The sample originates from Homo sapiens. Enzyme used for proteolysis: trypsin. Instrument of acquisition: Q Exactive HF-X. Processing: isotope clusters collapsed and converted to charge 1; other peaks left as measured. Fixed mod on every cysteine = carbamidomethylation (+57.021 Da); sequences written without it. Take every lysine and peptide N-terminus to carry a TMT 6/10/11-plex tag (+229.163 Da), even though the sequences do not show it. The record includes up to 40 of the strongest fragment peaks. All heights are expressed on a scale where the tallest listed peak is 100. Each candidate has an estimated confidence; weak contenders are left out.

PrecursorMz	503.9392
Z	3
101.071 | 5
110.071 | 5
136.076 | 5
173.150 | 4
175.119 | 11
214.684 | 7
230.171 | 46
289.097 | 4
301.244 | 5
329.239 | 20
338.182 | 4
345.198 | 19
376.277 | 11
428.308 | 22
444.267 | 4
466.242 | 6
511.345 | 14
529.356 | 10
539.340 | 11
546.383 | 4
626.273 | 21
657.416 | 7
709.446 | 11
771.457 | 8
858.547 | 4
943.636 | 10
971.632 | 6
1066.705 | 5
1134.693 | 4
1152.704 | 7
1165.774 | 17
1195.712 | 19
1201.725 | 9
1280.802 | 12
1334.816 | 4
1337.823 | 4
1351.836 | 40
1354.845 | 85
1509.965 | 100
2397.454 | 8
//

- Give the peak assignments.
  175.119 [y(1)+], 338.182 [y(2)+], 466.242 [y(3)+], 626.273 [y(4)+], 329.239 [b(1)+], 428.308 [b(2)+], 529.356 [b(3)+], 657.416 [b(4)+], 771.457 [b(5)+], 511.345 [b(3)-H2O+], 301.244 [a(1)+], 101.071 [imm Q], 136.076 [imm Y], 230.171 [tag ion]

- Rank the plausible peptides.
  VVTQNICQYR (secure)

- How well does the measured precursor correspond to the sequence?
  We calculate m/z 503.9397, so the error is -1.0 ppm.